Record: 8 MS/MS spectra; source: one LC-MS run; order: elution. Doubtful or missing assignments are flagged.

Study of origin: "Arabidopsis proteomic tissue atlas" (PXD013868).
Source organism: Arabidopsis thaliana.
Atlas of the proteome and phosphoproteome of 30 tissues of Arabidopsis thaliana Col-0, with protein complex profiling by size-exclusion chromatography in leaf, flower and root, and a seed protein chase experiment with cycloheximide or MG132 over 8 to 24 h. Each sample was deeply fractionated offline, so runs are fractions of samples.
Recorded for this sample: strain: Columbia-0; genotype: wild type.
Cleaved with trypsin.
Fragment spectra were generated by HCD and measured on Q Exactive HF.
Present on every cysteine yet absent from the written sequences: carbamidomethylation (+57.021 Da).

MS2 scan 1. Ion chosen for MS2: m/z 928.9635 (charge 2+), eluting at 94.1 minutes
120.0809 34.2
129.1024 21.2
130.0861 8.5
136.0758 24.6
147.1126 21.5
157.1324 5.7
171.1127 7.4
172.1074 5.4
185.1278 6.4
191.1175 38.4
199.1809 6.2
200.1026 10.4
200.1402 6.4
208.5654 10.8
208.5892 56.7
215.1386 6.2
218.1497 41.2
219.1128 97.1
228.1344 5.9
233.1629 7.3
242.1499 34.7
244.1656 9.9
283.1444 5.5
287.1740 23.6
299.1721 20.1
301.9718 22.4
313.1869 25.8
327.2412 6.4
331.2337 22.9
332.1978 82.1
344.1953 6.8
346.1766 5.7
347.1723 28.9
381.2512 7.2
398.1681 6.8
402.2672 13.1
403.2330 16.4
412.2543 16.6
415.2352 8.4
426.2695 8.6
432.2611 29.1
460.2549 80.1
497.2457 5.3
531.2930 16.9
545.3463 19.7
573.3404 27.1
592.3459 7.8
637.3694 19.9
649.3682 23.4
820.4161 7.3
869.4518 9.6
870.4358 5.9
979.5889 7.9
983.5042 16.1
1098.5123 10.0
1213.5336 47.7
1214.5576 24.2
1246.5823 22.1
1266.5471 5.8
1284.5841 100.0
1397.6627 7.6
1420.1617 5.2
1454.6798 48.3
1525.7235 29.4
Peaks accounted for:
| m/z | ion |
|---|---|
| 147.1126 | y1 |
| 218.1497 | y2 |
| 331.2337 | y3 |
| 402.2672 | y4 |
| 592.3459 | y5 |
| 649.3682 | y6 |
| 869.4518 | y8 |
| 983.5042 | y9 |
| 1098.5123 | y10 |
| 1213.5336 | y11 |
| 1284.5841 | y12 |
| 1397.6627 | y13 |
| 1454.6798 | y14 |
| 1525.7235 | y15 |
| 219.1128 | b2 |
| 332.1978 | b3 |
| 403.2330 | b4 |
| 460.2549 | b5 |
| 573.3404 | b6 |
| 129.1024 | y1-H2O |
| 130.0861 | y1-NH3 |
| 200.1402 | y2-H2O |
| 191.1175 | a2 |
| 432.2611 | a5 |
| 545.3463 | a6 |
| 157.1324 | int IA-CO |
| 171.1127 | int GI |
| 185.1278 | int IA |
| 242.1499 | int IAG |
| 313.1869 | int AGIA |
| 120.0809 | imm F |
| 136.0758 | imm Y |
Candidate sequences:
#1 AFIAGIADDNGYGW[Trp->Kynurenin]AIAK (0.90)
Modified residues: oxidation to kynurenine on W14; Chemical formula: C85H125N21O26; Theoretical neutral mass: 1855.9105 Da; Residues whose order the peaks leave open: A1-F2, G11-Y12

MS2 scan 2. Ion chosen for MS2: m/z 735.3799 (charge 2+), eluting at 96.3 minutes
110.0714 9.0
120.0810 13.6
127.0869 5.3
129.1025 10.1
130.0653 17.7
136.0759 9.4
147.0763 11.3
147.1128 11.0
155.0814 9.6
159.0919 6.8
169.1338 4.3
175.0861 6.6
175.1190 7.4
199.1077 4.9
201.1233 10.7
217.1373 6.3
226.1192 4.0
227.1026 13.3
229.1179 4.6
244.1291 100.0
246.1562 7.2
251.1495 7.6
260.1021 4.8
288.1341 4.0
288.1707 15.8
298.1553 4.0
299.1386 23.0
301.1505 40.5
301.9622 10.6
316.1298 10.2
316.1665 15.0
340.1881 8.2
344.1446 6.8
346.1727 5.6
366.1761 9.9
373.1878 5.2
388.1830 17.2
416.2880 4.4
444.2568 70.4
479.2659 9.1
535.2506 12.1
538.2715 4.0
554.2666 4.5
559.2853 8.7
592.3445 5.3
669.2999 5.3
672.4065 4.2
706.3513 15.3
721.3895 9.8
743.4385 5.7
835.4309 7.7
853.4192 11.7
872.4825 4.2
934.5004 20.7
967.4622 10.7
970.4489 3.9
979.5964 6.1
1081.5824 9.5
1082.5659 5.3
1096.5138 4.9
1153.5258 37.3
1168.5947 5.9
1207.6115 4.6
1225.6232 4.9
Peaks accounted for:
| m/z | ion |
|---|---|
| 147.0763 | y1 |
| 244.1291 | y2 |
| 301.1505 | y3 |
| 388.1830 | y4 |
| 535.2506 | y5 |
| 251.1495 | b2 |
| 366.1761 | b3 |
| 479.2659 | b4 |
| 592.3445 | b5 |
| 721.3895 | b6 |
| 835.4309 | b7 |
| 934.5004 | b8 |
| 1168.5947 | b10 |
| 1225.6232 | b11 |
| 226.1192 | y2-H2O |
| 227.1026 | y2-NH3 |
| 1207.6115 | b11-H2O |
| 127.0869 | int GP-CO |
| 155.0814 | int GP |
| 201.1233 | int DI-CO |
| 229.1179 | int DI |
| 110.0714 | imm H |
| 120.0810 | imm F |
Candidate sequences:
#1 LHDILENVFSGPQ selected as M+1 (0.99)
Modified residues: none; Chemical formula: C66H101N17O21; Theoretical neutral mass: 1467.7358 Da; Residues whose order the peaks leave open: L1-H2

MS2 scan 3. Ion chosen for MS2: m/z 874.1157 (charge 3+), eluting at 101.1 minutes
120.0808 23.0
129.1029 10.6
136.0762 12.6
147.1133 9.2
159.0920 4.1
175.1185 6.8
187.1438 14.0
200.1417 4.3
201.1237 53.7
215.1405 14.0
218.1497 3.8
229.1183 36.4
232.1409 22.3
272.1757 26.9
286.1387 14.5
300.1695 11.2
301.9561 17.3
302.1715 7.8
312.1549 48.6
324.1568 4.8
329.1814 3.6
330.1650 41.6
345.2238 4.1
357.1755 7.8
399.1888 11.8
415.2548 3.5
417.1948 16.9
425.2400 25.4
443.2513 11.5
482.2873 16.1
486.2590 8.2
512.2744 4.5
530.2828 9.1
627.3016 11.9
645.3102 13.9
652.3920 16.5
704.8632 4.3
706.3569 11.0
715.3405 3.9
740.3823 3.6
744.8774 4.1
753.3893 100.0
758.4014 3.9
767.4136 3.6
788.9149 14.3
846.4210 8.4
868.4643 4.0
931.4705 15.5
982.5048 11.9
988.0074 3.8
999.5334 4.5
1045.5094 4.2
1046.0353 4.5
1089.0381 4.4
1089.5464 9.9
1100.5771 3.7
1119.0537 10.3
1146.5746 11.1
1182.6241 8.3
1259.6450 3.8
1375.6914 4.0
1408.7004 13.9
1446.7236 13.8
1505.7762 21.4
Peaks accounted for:
| m/z | ion |
|---|---|
| 175.1185 | y1 |
| 232.1409 | y2 |
| 345.2238 | y3 |
| 482.2873 | y4 |
| 652.3920 | y6 |
| 767.4136 | y7 |
| 868.4643 | y8 |
| 982.5048 | y9 |
| 1182.6241 | y11 |
| 1408.7004 | y13 |
| 704.8632 | y13(2+) |
| 1505.7762 | y14 |
| 753.3893 | y14(2+) |
| 788.9149 | y15(2+) |
| 846.4210 | y16(2+) |
| 931.4705 | y18(2+) |
| 988.0074 | y19(2+) |
| 1045.5094 | y20(2+) |
| 1089.0381 | y21(2+) |
| 229.1183 | b2 |
| 330.1650 | b3 |
| 443.2513 | b4 |
| 530.2828 | b5 |
| 645.3102 | b6 |
| 758.4014 | b7 |
| 744.8774 | y14-NH3(2+) |
| 312.1549 | b3-H2O |
| 425.2400 | b4-H2O |
| 512.2744 | b5-H2O |
| 627.3016 | b6-H2O |
| 740.3823 | b7-H2O |
| 201.1237 | a2 |
| 302.1715 | a3 |
| 415.2548 | a4 |
| 187.1438 | int IT-CO |
| 215.1405 | int IT |
| 286.1387 | int DIG |
| 324.1568 | int PPE |
| 329.1814 | int LNT |
| 357.1755 | int GIDA |
| 417.1948 | int TLSD |
| 1089.5464 | y21(2+)+i |
Candidate sequences:
#1 N[Deamidated]ITLSDIGIDAPPESLNTDGIHIGR selected as M+1 (0.90)
Modified residues: deamidation on N1; Chemical formula: C112H183N31O41; Theoretical neutral mass: 2618.3188 Da; Residues whose order the peaks leave open: N1-I2, G8-I9, P13-E14, S15-L16, G20-I21

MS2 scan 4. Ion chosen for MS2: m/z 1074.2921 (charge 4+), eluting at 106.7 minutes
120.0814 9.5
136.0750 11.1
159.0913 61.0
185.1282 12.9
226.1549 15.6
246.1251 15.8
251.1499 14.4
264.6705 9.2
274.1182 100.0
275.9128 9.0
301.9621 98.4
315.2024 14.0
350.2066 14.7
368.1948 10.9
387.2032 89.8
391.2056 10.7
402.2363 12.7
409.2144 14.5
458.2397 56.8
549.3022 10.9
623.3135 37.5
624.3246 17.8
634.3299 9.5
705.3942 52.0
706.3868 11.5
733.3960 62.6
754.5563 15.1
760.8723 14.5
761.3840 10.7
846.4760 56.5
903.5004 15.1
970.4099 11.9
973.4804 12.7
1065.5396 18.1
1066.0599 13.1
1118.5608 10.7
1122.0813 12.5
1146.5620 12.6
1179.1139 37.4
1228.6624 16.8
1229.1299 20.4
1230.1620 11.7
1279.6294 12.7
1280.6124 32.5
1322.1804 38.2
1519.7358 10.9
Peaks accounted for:
| m/z | ion |
|---|---|
| 315.2024 | y3 |
| 402.2363 | y4 |
| 549.3022 | y5 |
| 705.3942 | y7 |
| 1519.7358 | y14 |
| 973.4804 | y18(2+) |
| 1065.5396 | y20(2+) |
| 1122.0813 | y21(2+) |
| 1179.1139 | y22(2+) |
| 1228.6624 | y23(2+) |
| 251.1499 | b2 |
| 409.2144 | b4 |
| 634.3299 | b6 |
| 733.3960 | b7 |
| 846.4760 | b8 |
| 903.5004 | b9 |
| 760.8723 | b15(2+) |
| 391.2056 | b4-H2O |
| 120.0814 | imm F |
| 159.0913 | imm W |
Candidate sequences:
#1 LHASPQVLGSQGEDTEWVNLAISNPKPTSDDWIGVFSPAK selected as M+3 (0.80)
#2 LHASPQVLGSQGEDTEWVN[Deamidated]LAISNPKPTSDDWIGVFSPAK selected as M+2 (0.05)
The 1 Da shift has two readings: isotope or deamidation.

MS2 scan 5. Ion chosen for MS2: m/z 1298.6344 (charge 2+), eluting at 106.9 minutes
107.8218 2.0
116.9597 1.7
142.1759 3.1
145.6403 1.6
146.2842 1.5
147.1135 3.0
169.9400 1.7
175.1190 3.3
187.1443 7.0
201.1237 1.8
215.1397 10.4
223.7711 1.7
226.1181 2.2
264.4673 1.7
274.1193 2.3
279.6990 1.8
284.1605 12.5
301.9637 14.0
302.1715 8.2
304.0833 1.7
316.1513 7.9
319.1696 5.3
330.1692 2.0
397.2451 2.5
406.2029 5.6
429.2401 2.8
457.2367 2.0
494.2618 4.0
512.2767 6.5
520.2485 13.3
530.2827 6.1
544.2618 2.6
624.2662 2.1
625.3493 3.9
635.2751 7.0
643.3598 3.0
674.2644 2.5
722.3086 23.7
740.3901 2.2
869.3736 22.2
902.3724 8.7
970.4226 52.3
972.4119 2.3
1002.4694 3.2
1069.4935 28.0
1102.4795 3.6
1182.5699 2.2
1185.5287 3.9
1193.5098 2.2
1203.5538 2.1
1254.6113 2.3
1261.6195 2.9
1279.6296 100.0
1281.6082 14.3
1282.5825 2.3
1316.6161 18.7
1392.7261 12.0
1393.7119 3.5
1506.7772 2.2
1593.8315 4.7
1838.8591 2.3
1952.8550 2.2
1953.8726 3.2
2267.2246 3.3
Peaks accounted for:
| m/z | ion |
|---|---|
| 175.1190 | y1 |
| 319.1696 | y3 |
| 406.2029 | y4 |
| 520.2485 | y5 |
| 635.2751 | y6 |
| 722.3086 | y7 |
| 869.3736 | y8 |
| 970.4226 | y9 |
| 1069.4935 | y10 |
| 1182.5699 | y11 |
| 1279.6296 | y12 |
| 1392.7261 | y13 |
| 1506.7772 | y14 |
| 1952.8550 | y18 |
| 215.1397 | b2 |
| 302.1715 | b3 |
| 530.2827 | b5 |
| 643.3598 | b6 |
| 1002.4694 | b9 |
| 1203.5538 | b11 |
| 1316.6161 | b12 |
| 1261.6195 | y12-H2O |
| 284.1605 | b3-H2O |
| 397.2451 | b4-H2O |
| 512.2767 | b5-H2O |
| 625.3493 | b6-H2O |
| 740.3901 | b7-H2O |
| 1185.5287 | b11-H2O |
| 187.1443 | a2 |
| 201.1237 | int LS |
| 316.1513 | int SID |
| 1953.8726 | y18+i |
Candidate sequences:
#1 TLSIDLDEDSNLPIVTFSDNSGSR selected as M+1 (0.99)
Modified residues: none; Chemical formula: C109H175N29O44; Theoretical neutral mass: 2594.2348 Da; Residues whose order the peaks leave open: T1-L2, I4-D5, D7-D9, G22-S23

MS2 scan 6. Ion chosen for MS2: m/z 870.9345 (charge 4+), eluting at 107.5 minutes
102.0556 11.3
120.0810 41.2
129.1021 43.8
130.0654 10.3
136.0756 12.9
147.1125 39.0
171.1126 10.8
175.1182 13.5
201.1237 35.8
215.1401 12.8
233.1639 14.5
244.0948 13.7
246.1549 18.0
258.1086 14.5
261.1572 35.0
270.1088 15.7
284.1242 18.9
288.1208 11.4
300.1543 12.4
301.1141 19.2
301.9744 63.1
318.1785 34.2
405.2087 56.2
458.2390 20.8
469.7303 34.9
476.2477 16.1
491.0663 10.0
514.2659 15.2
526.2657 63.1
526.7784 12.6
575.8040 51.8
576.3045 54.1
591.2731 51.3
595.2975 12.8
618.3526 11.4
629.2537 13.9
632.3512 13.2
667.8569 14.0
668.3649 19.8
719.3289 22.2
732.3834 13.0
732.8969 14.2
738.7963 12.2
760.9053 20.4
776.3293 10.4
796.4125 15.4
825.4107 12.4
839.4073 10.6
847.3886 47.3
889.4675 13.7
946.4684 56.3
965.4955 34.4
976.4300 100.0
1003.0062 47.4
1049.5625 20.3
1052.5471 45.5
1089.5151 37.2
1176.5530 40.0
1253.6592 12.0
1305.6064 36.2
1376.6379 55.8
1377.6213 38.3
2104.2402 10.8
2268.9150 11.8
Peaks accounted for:
| m/z | ion |
|---|---|
| 147.1125 | y1 |
| 261.1572 | y2 |
| 318.1785 | y3 |
| 405.2087 | y4 |
| 476.2477 | y5 |
| 591.2731 | y6 |
| 719.3289 | y7 |
| 847.3886 | y8 |
| 976.4300 | y9 |
| 1089.5151 | y10 |
| 1176.5530 | y11 |
| 1305.6064 | y12 |
| 1376.6379 | y13 |
| 514.2659 | b4 |
| 469.7303 | b8(2+) |
| 526.2657 | b9(2+) |
| 575.8040 | b10(2+) |
| 632.3512 | b11(2+) |
| 667.8569 | b12(2+) |
| 732.3834 | b13(2+) |
| 760.9053 | b14(2+) |
| 796.4125 | b15(2+) |
| 946.4684 | b18(2+) |
| 1003.0062 | b19(2+) |
| 1052.5471 | b20(2+) |
| 129.1021 | y1-H2O |
| 458.2390 | y5-H2O |
| 171.1126 | int VA |
| 201.1237 | int SI |
| 244.0948 | int QD |
| 258.1086 | int EQ |
| 270.1088 | int AES-H2O |
| 288.1208 | int AES |
| 300.1543 | int VAE |
| 301.1141 | int GQD |
| 102.0556 | imm E |
| 576.3045 | b10(2+)+i |
| 668.3649 | b12(2+)+i |
Candidate sequences:
#1 LREN[Deamidated]GHMVIVIAEGAGQDLVAESIEQQDASGNK selected as M+1 (0.90)
Modified residues: deamidation on N4; Chemical formula: C145H239N43O54S; Theoretical neutral mass: 3478.6998 Da; Residues whose order the peaks leave open: L1-N4, G5-V8, G16-D18

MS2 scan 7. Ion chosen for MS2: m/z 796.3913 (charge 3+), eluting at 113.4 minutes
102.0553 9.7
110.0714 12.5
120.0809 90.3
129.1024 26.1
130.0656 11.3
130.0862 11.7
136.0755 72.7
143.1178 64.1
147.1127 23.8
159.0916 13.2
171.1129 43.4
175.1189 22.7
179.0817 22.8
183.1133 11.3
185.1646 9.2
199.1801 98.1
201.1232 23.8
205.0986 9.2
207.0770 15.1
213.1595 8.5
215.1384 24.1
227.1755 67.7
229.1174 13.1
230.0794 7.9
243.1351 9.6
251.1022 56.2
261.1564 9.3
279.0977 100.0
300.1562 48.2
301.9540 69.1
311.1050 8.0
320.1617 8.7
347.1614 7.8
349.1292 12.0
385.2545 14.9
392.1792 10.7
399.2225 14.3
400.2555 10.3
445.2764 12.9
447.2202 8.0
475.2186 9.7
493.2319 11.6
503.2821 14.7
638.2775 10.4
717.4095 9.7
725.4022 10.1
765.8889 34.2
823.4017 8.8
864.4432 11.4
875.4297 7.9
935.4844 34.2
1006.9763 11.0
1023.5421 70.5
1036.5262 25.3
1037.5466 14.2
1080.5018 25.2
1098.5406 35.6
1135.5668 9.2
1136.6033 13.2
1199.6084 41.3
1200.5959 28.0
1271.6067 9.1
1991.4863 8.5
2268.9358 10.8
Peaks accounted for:
| m/z | ion |
|---|---|
| 175.1189 | y1 |
| 385.2545 | y3 |
| 725.4022 | y6 |
| 1023.5421 | y9 |
| 1136.6033 | y10 |
| 765.8889 | y13(2+) |
| 823.4017 | y14(2+) |
| 1006.9763 | y17(2+) |
| 1080.5018 | y18(2+) |
| 227.1755 | b2 |
| 935.4844 | b8-H2O |
| 199.1801 | a2 |
| 110.0714 | imm H |
| 120.0809 | imm F |
| 136.0755 | imm Y |
| 159.0916 | imm W |
Candidate sequences:
#1 LLFGFYDPCHLPSNPGWPLR selected as M+1 (0.90)
Modified residues: only the fixed ones; Chemical formula: C114H160N28O27S; Theoretical neutral mass: 2385.1728 Da; Residues whose order the peaks leave open: G4-Y6, P8-H10, P12-N14, P15-W17, P18-L19

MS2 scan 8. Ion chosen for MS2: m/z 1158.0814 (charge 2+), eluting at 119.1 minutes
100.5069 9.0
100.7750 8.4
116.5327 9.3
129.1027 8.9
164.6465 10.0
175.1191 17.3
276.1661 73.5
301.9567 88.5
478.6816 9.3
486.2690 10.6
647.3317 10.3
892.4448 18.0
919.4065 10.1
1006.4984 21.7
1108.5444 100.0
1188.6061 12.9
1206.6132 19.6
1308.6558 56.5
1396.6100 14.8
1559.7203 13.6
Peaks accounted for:
| m/z | ion |
|---|---|
| 175.1191 | y1 |
| 276.1661 | y2 |
| 1108.5444 | y9 |
| 1308.6558 | y11 |
| 647.3317 | b5 |
| 1006.4984 | b8 |
| 1206.6132 | b10 |
| 1188.6061 | b10-H2O |
| 1559.7203 | b13-NH3 |
Candidate sequences:
#1 KEELFEMVSIPSWFTVDTR selected as M+1 (0.90)
Modified residues: none; Chemical formula: C106H160N24O32S; Theoretical neutral mass: 2313.1351 Da; Residues whose order the peaks leave open: K1-F5, E6-V8, S9-I10, P11-D17